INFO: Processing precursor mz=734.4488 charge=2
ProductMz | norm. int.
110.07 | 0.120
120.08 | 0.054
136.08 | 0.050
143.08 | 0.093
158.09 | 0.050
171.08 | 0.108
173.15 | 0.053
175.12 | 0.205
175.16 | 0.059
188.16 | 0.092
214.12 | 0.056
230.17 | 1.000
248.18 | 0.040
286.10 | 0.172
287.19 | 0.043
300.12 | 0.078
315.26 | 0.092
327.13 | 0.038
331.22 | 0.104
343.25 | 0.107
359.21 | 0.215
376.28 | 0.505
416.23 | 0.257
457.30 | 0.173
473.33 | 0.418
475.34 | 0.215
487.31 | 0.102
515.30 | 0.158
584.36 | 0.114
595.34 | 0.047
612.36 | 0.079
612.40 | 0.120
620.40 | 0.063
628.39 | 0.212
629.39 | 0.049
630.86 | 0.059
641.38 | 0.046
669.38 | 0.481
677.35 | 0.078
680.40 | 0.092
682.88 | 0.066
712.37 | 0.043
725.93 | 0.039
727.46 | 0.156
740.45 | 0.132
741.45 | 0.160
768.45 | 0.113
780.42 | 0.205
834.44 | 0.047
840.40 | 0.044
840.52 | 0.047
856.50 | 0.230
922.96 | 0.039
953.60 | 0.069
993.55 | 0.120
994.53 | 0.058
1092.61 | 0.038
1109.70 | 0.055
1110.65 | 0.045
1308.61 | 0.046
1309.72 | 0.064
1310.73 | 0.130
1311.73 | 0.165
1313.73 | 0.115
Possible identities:
#1 (+229.16)-EGVLVEHVK(+229.16)	99%
Mods: a TMT 6/10/11-plex tag on the N-terminus and a TMT 6/10/11-plex tag on K9 | Formula: C61[13C]8H116N14[15N]2O18 | Precursor error: -2.2 ppm | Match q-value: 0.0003 | Protein's organism: Homo sapiens | Precursor neutral mass: 1466.883 Da
Explained peaks:
whole tag 230.17
y1 376.28
b2 416.23
b6 856.50
y2 475.34
b1 359.21
b4 628.39
y4 741.45
b3 515.30
b5 727.46
y3 612.40
imm H 110.07
b7 993.55
a1 331.22
a3 487.31
y6 953.60
y8 1109.70
y5 840.52

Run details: The sample was sourced from Homo sapiens. Conditions of this sample: run type: fraction series; material: synovial tissue; mixed groups: rheumatoid arthritis pools and osteoarthritis pools; extract: high pH reversed-phase peptide fraction. The sample was digested using trypsin. For these measurements the instrument was Q Exactive and fragmentation was done by HCD.